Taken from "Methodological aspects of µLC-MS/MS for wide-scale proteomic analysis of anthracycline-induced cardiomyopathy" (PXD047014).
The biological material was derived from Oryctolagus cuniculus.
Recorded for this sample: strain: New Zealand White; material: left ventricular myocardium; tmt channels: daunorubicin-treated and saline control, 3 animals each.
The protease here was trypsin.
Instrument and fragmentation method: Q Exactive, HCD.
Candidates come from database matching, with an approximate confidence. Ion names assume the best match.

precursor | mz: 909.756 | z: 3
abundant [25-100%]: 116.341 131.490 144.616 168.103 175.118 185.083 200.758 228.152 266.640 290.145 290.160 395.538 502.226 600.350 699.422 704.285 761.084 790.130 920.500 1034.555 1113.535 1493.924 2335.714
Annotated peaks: 175.118: y1 +R | 290.145: y2 +D | 502.226: y4 +PD | 704.285: y6 +SD | 600.350: b3 +(tmt)-LQE | 699.422: b4 +V | 1113.535: b17++
Proposed peptide: (tmt)-LQEVPHEGPMC(mmts)DLLWSDPDDR (probable, 90%)
Matched intensity: 40% | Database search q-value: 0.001 | Measured neutral mass: 2726.246 Da | Order not fixed by the main ion series: L1-E3, P5-W15, S16-D17, P18-D19